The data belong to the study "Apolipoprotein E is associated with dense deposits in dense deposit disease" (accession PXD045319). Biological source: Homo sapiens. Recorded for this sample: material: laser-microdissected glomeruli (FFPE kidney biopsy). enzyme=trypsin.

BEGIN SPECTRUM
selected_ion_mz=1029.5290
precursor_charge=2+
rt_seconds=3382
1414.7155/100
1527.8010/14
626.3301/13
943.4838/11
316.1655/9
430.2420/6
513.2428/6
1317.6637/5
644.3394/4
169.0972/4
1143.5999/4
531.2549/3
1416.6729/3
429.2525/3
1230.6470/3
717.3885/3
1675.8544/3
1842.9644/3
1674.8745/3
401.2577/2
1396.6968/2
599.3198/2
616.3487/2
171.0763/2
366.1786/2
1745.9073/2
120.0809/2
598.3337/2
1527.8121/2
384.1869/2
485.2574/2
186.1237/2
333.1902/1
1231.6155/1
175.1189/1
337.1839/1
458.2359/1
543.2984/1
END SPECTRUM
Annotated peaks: 120.08 -> immonium F; 169.10 -> int. PA; 175.12 -> y1; 316.17 -> int. PAF; 333.19 -> y3; 366.18 -> b5-H2O; 384.19 -> b5; 429.25 -> int. PAFL; 430.24 -> y4; 513.24 -> b6-H2O; 531.25 -> b6; 616.35 -> a7; 626.33 -> b7-H2O; 644.34 -> b7; 717.39 -> y7; 943.48 -> y9; 1143.60 -> y11; 1317.66 -> y13; 1396.70 -> y14-H2O; 1414.72 -> y14; 1527.80 -> y15; 1674.87 -> y16; 1745.91 -> y17; 1842.96 -> y18
Top hit: GGTPAFLPSSLSPQ[Deamidated]SSLPASR - high
Elemental formula: C90H144N24O31
Bonds covered: 12 of 20
Taxon: Homo sapiens
Measured neutral mass: 2057.043 Da